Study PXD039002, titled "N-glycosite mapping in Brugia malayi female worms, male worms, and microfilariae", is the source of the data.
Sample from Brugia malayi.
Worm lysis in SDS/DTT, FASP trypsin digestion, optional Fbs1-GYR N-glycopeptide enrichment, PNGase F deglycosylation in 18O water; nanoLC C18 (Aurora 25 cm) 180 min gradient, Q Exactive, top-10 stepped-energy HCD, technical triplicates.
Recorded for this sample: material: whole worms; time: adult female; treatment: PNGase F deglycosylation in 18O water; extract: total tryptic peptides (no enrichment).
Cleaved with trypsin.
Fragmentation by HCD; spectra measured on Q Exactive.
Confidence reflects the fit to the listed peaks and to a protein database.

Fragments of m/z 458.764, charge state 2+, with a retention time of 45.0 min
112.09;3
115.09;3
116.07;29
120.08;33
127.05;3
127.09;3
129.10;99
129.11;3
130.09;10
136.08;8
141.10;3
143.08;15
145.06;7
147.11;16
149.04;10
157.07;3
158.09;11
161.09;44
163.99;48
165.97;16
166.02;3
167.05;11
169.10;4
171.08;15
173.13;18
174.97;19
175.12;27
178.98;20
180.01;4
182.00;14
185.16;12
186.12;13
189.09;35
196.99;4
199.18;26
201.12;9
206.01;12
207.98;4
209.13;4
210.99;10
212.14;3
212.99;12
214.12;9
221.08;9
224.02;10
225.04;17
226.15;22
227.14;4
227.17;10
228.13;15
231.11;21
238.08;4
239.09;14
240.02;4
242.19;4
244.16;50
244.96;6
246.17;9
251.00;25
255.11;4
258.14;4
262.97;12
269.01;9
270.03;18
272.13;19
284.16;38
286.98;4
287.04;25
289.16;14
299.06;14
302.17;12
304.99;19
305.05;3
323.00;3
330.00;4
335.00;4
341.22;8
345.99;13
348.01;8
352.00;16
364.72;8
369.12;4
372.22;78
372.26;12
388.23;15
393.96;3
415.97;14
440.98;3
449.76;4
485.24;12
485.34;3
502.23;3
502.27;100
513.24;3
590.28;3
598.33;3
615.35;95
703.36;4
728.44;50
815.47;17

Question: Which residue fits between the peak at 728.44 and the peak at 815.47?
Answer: Measured gap 87.03 versus residue mass 87.03: a match to serine (S).

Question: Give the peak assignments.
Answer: y1 (175.12), y2 (289.16), y3 (388.23), y4 (502.27), y5 (615.35), y6 (728.44), y6++ (364.72), y7 (815.47), b2 (189.09), b3 (302.17), y1-NH3 (158.09), y2-NH3 (272.13), y4-NH3 (485.24), y5-NH3 (598.33), b2-H2O (171.08), b3-H2O (284.16), a2 (161.09), precursor-H2O++ (449.76), int(LIN) (341.22), immonium R-NH3 (112.09)

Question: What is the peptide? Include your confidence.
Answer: TSLINVNR (almost certain)

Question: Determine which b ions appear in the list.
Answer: b2 and b3.